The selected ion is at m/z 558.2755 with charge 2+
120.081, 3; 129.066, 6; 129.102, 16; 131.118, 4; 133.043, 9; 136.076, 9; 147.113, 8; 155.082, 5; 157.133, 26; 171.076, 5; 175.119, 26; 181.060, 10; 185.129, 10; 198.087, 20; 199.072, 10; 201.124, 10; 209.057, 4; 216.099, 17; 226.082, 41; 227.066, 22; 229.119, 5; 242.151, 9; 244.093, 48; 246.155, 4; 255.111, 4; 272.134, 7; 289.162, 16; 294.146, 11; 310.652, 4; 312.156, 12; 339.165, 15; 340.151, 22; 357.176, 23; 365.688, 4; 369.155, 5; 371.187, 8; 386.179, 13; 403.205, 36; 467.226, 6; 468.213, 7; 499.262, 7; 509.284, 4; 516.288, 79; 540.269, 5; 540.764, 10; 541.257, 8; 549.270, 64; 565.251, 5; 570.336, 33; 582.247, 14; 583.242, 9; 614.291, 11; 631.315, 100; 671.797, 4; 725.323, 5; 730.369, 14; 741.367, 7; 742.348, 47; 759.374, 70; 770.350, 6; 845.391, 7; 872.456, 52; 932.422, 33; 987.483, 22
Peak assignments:
631.315	y5
516.288	y4
759.374	y6
549.270	precursor-H2O^2+
872.456	y7
244.093	b2
742.348	y6-NH3
226.082	b2-H2O
403.205	y3
175.119	y1
357.176	b3
987.483	y8
227.066	b2-NH3
340.151	b3-NH3
216.099	a2
289.162	y2
339.165	b3-H2O
582.247	b5-H2O
386.179	y3-NH3
614.291	y5-NH3
201.124	internal DL-CO
242.151	internal LQ
371.187	y6-H2O^2+
272.134	y2-NH3
741.367	y6-H2O
468.213	b4-NH3
499.262	y4-NH3
467.226	b4-H2O
229.119	internal DL
Likeliest peptide: QDLQDLNNR (99%)
Bond coverage: 8 of 8
Neutral mass: 1114.536 Da

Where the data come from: The enzyme used for digestion was trypsin. Spectrometer: Q Exactive HF.